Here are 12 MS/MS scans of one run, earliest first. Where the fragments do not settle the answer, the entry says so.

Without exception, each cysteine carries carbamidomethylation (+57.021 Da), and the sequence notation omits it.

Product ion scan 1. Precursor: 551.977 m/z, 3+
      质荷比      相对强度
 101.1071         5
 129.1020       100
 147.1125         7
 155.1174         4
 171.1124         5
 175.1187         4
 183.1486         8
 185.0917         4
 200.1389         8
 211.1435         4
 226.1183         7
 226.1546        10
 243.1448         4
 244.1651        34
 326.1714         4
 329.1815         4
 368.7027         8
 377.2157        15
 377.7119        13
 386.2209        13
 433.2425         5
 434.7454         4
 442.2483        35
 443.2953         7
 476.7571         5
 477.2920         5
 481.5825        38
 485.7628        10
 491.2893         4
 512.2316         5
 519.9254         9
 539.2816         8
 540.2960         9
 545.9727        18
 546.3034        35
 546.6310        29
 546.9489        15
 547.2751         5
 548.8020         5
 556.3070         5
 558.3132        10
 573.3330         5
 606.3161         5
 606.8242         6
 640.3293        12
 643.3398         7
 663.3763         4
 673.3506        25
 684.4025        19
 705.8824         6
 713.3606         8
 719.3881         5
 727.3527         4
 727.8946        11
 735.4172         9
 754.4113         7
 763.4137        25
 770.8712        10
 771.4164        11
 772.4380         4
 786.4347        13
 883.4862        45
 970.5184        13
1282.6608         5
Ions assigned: y1 +K = 147.1125 | y2 +P = 244.1651 | y4 +AK = 443.2953 | y6 +DD = 673.3506 | y7 +L = 786.4347 | y8 +P = 883.4862 | y8++ = 442.2483 | y9 +S = 970.5184 | y9++ = 485.7628 | y12++ +LNK = 663.3763 | y13++ +E = 727.8946 | y14++ +A = 763.4137 | b2 +KA = 200.1389 | b3 +E = 329.1815 | b5 +LN = 556.3070 | b6 +K = 684.4025 | b7++ +S = 386.2209 | b8++ +P = 434.7454 | b9++ +L = 491.2893 | b10++ +D = 548.8020 | b11++ +D = 606.3161 | b12 +A = 1282.6608 | b13++ +K = 705.8824 | b14++ +P = 754.4113 | y1-H2O = 129.1020 | y2-H2O = 226.1546 | y8-H2O++ = 433.2425 | y9-H2O++ = 476.7571 | y13-NH3++ = 719.3881 | b5-NH3 = 539.2816 | b7-H2O++ = 377.2157 | b7-NH3++ = 377.7119 | a1 = 101.1071 | parent-H2O+++ = 545.9727 | parent-NH3+++ = 546.3034 | int. PL-CO = 183.1486 | int. SP = 185.0917 | int. PL = 211.1435 | int. NK = 243.1448 | int. PLD = 326.1714 | int. PLDDA = 512.2316 | int. PLDDAK = 640.3293
Rank 1: KAELNKSPLDDAKPK (prob. 99%)
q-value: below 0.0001

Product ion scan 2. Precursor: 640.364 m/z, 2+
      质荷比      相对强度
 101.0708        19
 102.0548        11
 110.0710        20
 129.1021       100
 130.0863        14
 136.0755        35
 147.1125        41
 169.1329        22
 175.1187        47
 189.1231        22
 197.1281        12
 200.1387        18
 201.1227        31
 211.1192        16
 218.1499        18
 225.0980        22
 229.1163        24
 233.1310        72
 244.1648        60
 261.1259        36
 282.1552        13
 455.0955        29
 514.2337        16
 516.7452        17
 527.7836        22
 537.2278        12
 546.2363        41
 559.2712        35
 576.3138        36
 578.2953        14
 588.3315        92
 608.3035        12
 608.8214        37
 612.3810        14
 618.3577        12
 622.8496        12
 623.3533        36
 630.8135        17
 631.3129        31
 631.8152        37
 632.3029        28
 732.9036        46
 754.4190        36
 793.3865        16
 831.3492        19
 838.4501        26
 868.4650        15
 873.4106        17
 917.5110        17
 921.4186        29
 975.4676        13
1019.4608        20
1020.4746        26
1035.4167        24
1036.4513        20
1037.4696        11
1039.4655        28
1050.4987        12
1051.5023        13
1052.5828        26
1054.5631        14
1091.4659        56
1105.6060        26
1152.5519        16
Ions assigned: y1 +R = 175.1187 | y7 = 754.4190 | y8 +N = 868.4650 | y10 +AL = 1052.5828 | b8 = 838.4501 | b11 +PVA = 1105.6060 | b2-NH3 = 211.1192 | b3-NH3 = 282.1552
Rank 1: ARALNPTNPVAR (prob. 90%)
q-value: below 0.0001
Organism: Bacteroides intestinalis

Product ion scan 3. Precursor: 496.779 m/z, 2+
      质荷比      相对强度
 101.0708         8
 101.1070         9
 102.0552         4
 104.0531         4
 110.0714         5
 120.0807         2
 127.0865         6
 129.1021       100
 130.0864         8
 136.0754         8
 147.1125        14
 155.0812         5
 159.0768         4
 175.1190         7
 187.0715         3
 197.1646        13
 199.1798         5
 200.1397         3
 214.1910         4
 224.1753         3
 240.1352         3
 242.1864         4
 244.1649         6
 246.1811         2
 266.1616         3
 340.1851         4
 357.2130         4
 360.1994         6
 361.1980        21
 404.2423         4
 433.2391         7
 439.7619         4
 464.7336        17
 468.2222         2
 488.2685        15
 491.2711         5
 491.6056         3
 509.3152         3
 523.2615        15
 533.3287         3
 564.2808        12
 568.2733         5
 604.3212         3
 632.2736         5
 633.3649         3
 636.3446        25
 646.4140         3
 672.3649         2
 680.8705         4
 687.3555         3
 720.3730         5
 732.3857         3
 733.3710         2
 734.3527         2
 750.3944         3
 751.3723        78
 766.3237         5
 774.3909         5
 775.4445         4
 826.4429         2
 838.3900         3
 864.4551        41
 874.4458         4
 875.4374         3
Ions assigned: y1 +R = 175.1190 | y3 +AN = 360.1994 | y4 +Y = 523.2615 | y5 +L = 636.3446 | y6 +D = 751.3723 | y7 +I = 864.4551 | b2 +KI = 242.1864 | b3 +D = 357.2130 | b5 +LY = 633.3649 | y6-NH3 = 734.3527 | b2-H2O = 224.1753 | b3-NH3 = 340.1851 | a1 = 101.1070 | a2 = 214.1910 | parent-NH3++ = 488.2685 | Y immonium = 136.0754
Rank 1: KIDLYANR (prob. 99%)
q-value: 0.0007

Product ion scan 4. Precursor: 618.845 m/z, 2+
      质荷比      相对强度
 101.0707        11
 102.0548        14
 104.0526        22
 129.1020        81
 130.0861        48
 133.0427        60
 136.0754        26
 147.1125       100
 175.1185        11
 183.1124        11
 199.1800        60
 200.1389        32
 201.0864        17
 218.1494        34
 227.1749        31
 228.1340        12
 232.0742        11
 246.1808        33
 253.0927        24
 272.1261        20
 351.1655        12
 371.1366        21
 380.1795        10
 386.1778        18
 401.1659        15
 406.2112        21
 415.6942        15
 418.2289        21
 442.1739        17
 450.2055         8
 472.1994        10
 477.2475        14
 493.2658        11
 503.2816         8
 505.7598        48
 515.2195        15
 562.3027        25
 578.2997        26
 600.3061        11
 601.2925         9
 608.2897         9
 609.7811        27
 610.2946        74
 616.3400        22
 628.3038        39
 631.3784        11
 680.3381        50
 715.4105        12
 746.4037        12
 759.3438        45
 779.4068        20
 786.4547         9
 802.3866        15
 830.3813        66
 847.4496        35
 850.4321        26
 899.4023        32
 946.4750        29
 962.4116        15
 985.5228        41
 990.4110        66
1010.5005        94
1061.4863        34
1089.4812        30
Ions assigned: y1 +K = 147.1125 | y5 = 503.2816 | y6 +K = 631.3784 | y7 +D = 746.4037 | y8 +T = 847.4496 | y9++ +Y = 505.7598 | y10++ +L = 562.3027 | b2 +LL = 227.1749 | y1-H2O = 129.1020 | y1-NH3 = 130.0861 | a2 = 199.1800 | int. GAV = 228.1340 | E immonium = 102.0548 | Y immonium = 136.0754
Rank 1: LLYTDKGAVEK (prob. 98%)
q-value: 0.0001
Likely interfering peptide: RNDEIMACVK (2+), giving y2 = 246.1808 | b3 = 386.1778 | y3 = 406.2112 | y4 = 477.2475 | b4 = 515.2195 | y5 = 608.2897 | b5 = 628.3038 | b6 = 759.3438 | b7 = 830.3813 | b8 = 990.4110 | b9 = 1089.4812

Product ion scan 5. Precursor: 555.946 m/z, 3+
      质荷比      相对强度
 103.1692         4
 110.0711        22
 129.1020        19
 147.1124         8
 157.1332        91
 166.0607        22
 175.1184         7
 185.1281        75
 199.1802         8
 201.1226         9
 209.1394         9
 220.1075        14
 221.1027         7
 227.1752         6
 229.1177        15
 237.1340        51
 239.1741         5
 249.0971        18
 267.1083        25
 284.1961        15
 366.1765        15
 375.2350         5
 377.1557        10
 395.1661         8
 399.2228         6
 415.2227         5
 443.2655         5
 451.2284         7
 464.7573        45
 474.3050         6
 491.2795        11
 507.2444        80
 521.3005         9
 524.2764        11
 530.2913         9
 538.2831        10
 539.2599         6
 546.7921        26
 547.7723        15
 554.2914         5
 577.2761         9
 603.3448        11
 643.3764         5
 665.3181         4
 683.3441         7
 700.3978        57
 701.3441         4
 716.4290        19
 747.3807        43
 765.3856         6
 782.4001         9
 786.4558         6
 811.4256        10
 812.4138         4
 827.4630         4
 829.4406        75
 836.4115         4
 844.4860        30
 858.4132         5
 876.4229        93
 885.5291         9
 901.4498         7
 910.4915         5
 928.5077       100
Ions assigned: y1 +R = 175.1184 | y7 = 901.4498 | y7++ = 451.2284 | y11++ = 665.3181 | b7 = 765.3856 | b7-H2O = 747.3807 | H immonium = 110.0711
Rank 1: HKAEVEAPYHDLTR (prob. 60%)
Likely interfering peptide: EHQLEVISR (2+), giving b2 = 267.1083 | y3 = 375.2350 | b3 = 395.1661 | y4 = 474.3050 | y5 = 603.3448 | y6 = 716.4290 | y7 = 844.4860

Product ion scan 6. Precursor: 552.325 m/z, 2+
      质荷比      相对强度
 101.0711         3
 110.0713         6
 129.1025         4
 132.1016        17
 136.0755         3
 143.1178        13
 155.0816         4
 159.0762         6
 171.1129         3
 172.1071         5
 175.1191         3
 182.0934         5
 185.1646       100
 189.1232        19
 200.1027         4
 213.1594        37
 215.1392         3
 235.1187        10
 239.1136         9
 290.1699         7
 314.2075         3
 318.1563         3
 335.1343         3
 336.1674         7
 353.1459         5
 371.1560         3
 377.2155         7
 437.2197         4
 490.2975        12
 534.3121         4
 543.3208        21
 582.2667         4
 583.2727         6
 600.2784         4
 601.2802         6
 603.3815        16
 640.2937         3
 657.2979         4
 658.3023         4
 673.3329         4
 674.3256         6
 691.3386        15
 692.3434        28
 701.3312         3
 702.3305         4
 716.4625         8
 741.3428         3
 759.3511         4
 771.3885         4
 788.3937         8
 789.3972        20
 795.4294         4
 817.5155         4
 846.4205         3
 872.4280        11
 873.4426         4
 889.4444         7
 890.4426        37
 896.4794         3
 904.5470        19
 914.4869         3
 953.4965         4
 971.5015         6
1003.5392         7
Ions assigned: y1 +R = 175.1191 | y3 +TT = 377.2155 | y4 +L = 490.2975 | y5 +L = 603.3815 | y6 +L = 716.4625 | y7 +T = 817.5155 | y8 +S = 904.5470 | b2 +QA = 200.1027 | b2-H2O = 182.0934 | b4-NH3 = 371.1560 | a1 = 101.0711 | a2 = 172.1071 | parent-H2O++ = 543.3208
Rank 1: QASTLLLTTR (prob. 99%)
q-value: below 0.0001
Likely interfering peptide: VITPHTYTGI (2+), giving y1 = 132.1016 | y2 = 189.1232 | b2 = 213.1594 | y3 = 290.1699 | b3 = 314.2075 | y6 = 691.3386 | y7 = 788.3937 | y8 = 889.4444

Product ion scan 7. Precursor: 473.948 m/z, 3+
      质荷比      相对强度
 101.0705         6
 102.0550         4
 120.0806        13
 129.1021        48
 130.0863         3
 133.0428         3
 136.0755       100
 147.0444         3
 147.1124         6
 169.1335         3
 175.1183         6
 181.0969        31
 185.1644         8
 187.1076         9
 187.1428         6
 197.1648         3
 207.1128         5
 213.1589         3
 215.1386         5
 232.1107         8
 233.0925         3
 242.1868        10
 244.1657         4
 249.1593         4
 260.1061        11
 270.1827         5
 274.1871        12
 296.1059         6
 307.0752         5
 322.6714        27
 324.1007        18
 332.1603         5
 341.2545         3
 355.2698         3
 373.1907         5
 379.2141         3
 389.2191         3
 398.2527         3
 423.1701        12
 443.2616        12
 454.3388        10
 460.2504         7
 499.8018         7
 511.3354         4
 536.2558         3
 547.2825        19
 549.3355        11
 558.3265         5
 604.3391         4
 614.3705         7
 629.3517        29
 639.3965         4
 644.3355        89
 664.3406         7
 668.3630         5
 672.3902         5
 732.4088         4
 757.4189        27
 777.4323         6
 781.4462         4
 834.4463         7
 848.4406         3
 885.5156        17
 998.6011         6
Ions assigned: y1 +K = 147.1124 | y6 = 668.3630 | y7 +L = 781.4462 | b3 +LRQ = 398.2527 | b4 +L = 511.3354 | b5 +Q = 639.3965 | y1-H2O = 129.1021 | y1-NH3 = 130.0863 | Q immonium = 101.0705 | Y immonium = 136.0755
Rank 1: LRQLQLGYTLSK (prob. 90%)
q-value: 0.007
Likely interfering peptide: YCVIKLPSGEVR (3+), giving y1 = 175.1183 | y2 = 274.1871 | b2 = 324.1007 | b3 = 423.1701 | y4 = 460.2504 | b4 = 536.2558 | y5 = 547.2825 | y6 = 644.3355 | y7 = 757.4189 | b6 = 777.4323 | y8 = 885.5156 | y9 = 998.6011

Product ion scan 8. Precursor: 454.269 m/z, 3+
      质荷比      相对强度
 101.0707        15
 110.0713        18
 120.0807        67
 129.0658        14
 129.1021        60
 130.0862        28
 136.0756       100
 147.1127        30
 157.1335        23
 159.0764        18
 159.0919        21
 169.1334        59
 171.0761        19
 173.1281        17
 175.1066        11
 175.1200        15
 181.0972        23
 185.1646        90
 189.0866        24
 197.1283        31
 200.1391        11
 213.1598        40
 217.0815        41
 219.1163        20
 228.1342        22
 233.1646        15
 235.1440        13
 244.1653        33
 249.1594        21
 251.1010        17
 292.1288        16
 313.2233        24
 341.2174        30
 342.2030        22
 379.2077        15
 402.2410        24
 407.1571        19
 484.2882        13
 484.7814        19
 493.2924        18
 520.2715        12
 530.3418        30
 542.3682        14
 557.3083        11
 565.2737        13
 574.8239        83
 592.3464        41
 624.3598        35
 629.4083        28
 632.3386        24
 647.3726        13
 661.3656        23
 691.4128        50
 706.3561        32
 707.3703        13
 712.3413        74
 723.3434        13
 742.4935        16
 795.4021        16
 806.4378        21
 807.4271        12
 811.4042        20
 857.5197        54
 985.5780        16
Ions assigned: y1 +R = 175.1200 | y3 +IN = 402.2410 | y4 +K = 530.3418 | y5 +V = 629.4083 | y6 +L = 742.4935 | y7 +D = 857.5197 | y8 +Q = 985.5780 | y8++ = 493.2924 | y9++ +Y = 574.8239 | y10++ +V = 624.3598 | b2 +IV = 213.1598 | y8-H2O++ = 484.2882 | y8-NH3++ = 484.7814 | a2 = 185.1646 | int. YQD = 407.1571 | Q immonium = 101.0707 | Y immonium = 136.0756
Rank 1: IVYQDLVKINR (prob. 99%)
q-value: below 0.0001
Organism: Bacteroides intestinalis

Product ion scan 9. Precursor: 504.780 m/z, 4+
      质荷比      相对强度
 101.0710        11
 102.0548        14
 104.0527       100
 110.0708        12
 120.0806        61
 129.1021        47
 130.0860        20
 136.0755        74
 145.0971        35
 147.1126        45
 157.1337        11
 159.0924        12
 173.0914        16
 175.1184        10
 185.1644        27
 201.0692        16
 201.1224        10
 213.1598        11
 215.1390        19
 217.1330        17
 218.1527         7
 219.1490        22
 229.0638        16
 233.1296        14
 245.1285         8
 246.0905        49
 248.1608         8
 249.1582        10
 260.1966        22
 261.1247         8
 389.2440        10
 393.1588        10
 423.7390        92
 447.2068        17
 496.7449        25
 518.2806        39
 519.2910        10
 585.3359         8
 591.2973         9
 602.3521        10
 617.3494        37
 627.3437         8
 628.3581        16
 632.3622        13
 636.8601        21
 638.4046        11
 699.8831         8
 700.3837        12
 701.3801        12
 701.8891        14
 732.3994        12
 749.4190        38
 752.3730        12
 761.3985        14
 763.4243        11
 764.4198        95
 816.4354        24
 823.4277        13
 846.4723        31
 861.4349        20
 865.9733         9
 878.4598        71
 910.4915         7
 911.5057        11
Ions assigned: y1 +K = 147.1126 | y2 +T = 248.1608 | y14++ = 816.4354 | y15++ +V = 865.9733 | b2 +TA = 173.0914 | y1-H2O = 129.1021 | y1-NH3 = 130.0860 | y6-H2O = 700.3837 | a2 = 145.0971 | E immonium = 102.0548 | H immonium = 110.0708 | Y immonium = 136.0755
Rank 1: TALVSVYHKEGLDEIITK (prob. 90%)
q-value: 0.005
Likely interfering peptide: MNFVEELK (2+), giving b2 = 246.0905 | y2 = 260.1966 | b3 = 393.1588 | y4 = 518.2806 | y5 = 617.3494 | y6 = 764.4198 | y7 = 878.4598

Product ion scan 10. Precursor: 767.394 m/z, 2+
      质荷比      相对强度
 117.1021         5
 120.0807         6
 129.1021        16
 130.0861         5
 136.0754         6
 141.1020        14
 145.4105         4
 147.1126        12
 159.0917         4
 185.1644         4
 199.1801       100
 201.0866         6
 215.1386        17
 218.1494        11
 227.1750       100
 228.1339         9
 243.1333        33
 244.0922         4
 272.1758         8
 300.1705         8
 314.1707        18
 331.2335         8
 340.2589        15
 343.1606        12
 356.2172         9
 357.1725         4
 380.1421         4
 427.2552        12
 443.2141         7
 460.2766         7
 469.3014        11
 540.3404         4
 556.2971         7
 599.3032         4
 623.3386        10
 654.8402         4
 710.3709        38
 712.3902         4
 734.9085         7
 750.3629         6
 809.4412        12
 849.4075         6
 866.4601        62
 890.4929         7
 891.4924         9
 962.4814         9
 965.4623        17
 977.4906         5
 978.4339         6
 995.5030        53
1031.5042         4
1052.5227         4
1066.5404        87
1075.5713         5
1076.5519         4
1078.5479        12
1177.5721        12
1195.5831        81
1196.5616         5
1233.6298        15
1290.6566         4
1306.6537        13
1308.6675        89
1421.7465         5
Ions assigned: y1 +K = 147.1126 | y6 = 750.3629 | y8 +SQ = 965.4623 | y9 +L = 1078.5479 | y11 +DL = 1306.6537 | b2 +VQ = 228.1339 | b3 +D = 343.1606 | y1-H2O = 129.1021 | y1-NH3 = 130.0861
Rank 1: VQDLLSQMTLEEK (prob. 90%)
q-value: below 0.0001
Likely interfering peptide: IIIEAEGVSYEIAK (2+), giving y2 = 218.1494 | b2 = 227.1750 | y3 = 331.2335 | b3 = 340.2589 | y4 = 460.2766 | b4 = 469.3014 | b5 = 540.3404 | y5 = 623.3386 | y6 = 710.3709 | y7 = 809.4412 | y8 = 866.4601 | y9 = 995.5030 | y10 = 1066.5404 | b10 = 1075.5713 | y11 = 1195.5831 | y12 = 1308.6675 | y13 = 1421.7465

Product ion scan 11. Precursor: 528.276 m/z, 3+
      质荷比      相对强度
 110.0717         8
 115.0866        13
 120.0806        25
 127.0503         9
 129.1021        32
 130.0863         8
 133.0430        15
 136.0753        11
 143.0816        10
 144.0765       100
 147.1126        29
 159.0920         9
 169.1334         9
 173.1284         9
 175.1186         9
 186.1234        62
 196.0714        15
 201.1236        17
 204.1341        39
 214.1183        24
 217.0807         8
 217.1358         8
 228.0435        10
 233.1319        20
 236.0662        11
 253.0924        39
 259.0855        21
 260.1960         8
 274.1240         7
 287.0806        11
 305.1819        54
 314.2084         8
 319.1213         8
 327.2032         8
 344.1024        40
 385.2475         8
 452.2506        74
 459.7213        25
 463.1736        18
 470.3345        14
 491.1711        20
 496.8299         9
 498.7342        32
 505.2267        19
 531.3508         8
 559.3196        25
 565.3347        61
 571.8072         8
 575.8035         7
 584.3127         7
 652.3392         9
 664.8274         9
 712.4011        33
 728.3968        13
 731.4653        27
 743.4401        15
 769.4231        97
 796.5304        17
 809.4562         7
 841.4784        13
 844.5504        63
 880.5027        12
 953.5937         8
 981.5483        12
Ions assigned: y1 +R = 175.1186 | y7 = 809.4562 | y8 +A = 880.5027 | y9 +T = 981.5483 | y10++ +W = 584.3127 | b2 +AA = 143.0816 | y10-NH3++ = 575.8035 | a2 = 115.0866 | H immonium = 110.0717 | C(cam) immonium = 133.0430 | W immonium = 159.0920
Rank 1: AALCWTAEIAHLAR (prob. 90%)
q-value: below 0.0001

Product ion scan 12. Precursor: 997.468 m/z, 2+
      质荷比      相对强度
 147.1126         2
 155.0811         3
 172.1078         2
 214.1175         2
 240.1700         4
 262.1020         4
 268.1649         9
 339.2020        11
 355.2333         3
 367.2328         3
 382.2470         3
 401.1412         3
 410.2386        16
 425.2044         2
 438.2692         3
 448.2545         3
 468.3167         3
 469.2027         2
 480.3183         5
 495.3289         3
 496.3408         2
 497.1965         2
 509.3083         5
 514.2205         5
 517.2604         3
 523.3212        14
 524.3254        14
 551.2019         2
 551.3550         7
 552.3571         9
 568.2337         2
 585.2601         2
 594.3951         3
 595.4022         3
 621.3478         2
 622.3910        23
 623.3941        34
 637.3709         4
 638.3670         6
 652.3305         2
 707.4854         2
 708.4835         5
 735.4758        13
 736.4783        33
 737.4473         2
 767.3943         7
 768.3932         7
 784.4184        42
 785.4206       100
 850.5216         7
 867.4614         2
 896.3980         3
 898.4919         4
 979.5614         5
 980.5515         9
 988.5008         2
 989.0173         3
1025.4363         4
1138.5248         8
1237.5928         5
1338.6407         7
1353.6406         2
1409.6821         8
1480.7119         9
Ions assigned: y1 +K = 147.1126 | y3 +DY = 425.2044 | y5 +NI = 652.3305 | y7 +ED = 896.3980 | y8 +E = 1025.4363 | y9 +L = 1138.5248 | y10 +V = 1237.5928 | y11 +T = 1338.6407 | y12 +A = 1409.6821 | y13 +A = 1480.7119 | b4 = 401.1412 | b5 +L = 514.2205 | b6 +A = 585.2601 | b5-NH3 = 497.1965 | b6-NH3 = 568.2337
Rank 1: DGNNLAATVLEEDNIDYK (prob. 90%)
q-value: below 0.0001

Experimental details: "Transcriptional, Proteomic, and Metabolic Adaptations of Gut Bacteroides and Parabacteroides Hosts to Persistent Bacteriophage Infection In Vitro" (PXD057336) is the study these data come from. The protease used was trypsin. Mass spectrometer Orbitrap Exploris 480, fragmentation HCD.